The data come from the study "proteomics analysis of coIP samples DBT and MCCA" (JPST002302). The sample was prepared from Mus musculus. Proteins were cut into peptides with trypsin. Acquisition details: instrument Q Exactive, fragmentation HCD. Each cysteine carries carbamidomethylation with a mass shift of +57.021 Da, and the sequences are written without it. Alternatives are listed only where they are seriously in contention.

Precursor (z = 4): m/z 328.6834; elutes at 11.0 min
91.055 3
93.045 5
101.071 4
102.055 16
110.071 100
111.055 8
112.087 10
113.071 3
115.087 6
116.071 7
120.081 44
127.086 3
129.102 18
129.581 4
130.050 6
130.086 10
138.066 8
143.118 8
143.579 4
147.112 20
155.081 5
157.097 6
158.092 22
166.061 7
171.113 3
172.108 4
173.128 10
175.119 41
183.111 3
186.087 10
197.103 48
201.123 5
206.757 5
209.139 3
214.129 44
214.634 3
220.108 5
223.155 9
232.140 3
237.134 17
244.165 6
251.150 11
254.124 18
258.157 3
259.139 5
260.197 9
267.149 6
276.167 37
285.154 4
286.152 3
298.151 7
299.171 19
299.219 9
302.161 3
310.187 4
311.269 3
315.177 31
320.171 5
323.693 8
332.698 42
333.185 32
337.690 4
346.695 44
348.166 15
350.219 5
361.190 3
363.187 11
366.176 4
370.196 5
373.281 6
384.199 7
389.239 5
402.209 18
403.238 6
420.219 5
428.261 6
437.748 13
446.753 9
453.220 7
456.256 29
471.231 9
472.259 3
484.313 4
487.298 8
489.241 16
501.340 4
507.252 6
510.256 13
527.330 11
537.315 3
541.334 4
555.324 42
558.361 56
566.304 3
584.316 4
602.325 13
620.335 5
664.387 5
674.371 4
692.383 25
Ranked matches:
- GRLEVHLSSGTR	0.99
Modified residues: none
Elemental formula: C54H94N20O18
Intensity explained: 61%
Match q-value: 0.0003
From protein: Laminin subunit alpha-2 (Lama2, Q60675)
Taxon: Mus musculus
Neutral mass: 1310.704 Da
Peak labels:
| m/z | ion |
|---|---|
| 102.055 | immonium E |
| 110.071 | immonium H |
| 112.087 | immonium R-NH3 |
| 129.581 | y2-H2O^2 |
| 158.092 | y1-NH3 |
| 173.128 | int(LS-CO) |
| 175.119 | y1 |
| 183.111 | int(LS-H2O) |
| 197.103 | b2-NH3 |
| 201.123 | int(LS) |
| 209.139 | int(VH-CO) |
| 214.129 | b2 |
| 223.155 | int(HL-CO) |
| 237.134 | int(VH) |
| 251.150 | int(HL) |
| 258.157 | y2-H2O |
| 259.139 | y2-NH3 |
| 276.167 | y2 |
| 299.219 | a3 |
| 302.161 | y6-NH3^2 |
| 310.187 | b3-NH3 |
| 315.177 | y3-H2O |
| 333.185 | y3 |
| 337.690 | b6-H2O^2 |
| 346.695 | b6^2 |
| 348.166 | int(EVH-H2O) |
| 350.219 | int(VHL) |
| 366.176 | int(EVH) |
| 370.196 | y7-H2O^2 |
| 402.209 | y4-H2O |
| 403.238 | b7^2 |
| 420.219 | y4 |
| 428.261 | a4 |
| 437.748 | b8-H2O^2 |
| 446.753 | b8^2 |
| 456.256 | b4 |
| 489.241 | y5-H2O |
| 507.252 | y5 |
| 527.330 | a5 |
| 537.315 | b5-H2O |
| 555.324 | b5 |
| 602.325 | y6-H2O |
| 620.335 | y6 |
| 664.387 | a6 |
| 674.371 | b6-H2O |
| 692.383 | b6 |